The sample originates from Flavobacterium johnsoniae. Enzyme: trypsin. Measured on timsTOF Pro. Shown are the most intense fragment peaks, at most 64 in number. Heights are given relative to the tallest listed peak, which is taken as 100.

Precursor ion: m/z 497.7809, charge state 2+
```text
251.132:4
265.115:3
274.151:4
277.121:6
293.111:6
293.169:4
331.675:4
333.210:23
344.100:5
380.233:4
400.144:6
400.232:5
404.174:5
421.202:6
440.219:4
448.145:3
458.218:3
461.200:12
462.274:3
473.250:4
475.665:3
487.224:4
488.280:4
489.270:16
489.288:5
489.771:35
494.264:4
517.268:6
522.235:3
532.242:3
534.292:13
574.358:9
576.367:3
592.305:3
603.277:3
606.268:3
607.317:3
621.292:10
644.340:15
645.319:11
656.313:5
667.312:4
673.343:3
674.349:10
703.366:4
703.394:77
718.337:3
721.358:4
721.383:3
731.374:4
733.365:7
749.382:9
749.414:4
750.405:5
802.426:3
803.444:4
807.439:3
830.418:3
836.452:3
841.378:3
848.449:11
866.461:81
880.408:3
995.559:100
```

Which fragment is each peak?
{"internal YE-CO": 265.115, "b2-H2O": 274.151, "internal YE": 293.111, "b5(2+)": 331.675, "y3": 333.210, "b3-NH3": 404.174, "b3": 421.202, "prec-NH3(2+)": 489.270, "b4-NH3": 517.268, "b4": 534.292, "y5": 574.358, "b5-H2O": 644.340, "b5-NH3": 645.319, "y6": 703.394, "a6": 721.383, "b6-H2O": 731.374, "b6": 749.382, "b7": 848.449, "y7": 866.461}

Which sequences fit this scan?
KYELQSVK
Conf.: confident, 99%

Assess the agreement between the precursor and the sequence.
A theoretical m/z of 497.7820 puts the error at -2.3 ppm.

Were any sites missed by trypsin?
1 left uncut: after K1.

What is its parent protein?
Outer membrane protein TolC (SAMN05444388_102476, A0A1M5JCZ8), residues 54 to 61.